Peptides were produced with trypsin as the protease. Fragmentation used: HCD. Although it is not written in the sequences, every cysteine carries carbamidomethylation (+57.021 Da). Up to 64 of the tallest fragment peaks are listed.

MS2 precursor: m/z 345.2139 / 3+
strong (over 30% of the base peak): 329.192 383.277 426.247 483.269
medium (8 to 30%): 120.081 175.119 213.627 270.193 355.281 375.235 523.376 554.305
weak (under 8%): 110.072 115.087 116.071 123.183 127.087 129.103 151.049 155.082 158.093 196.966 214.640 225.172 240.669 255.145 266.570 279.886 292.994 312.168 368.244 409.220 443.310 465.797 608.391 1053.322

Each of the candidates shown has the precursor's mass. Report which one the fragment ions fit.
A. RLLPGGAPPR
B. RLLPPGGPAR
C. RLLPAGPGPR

RLLPAGPGPR, listed as C. Matches (b and y ions) = 5 for A, 5 for B and 10 for C.

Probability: 99%
Fragment assignments: 127.087 [b(2)-NH3^2] | 155.082 [internal-GP] | 158.093 [y(1)-NH3] | 175.119 [y(1)] | 213.627 [y(4)^2] | 240.669 [b(4)^2] | 255.145 [y(2)-NH3] | 270.193 [b(2)] | 312.168 [y(3)-NH3] | 329.192 [y(3)] | 355.281 [a(3)] | 383.277 [b(3)] | 409.220 [y(4)-NH3] | 426.247 [y(4)] | 483.269 [y(5)] | 554.305 [y(6)] | 608.391 [b(6)]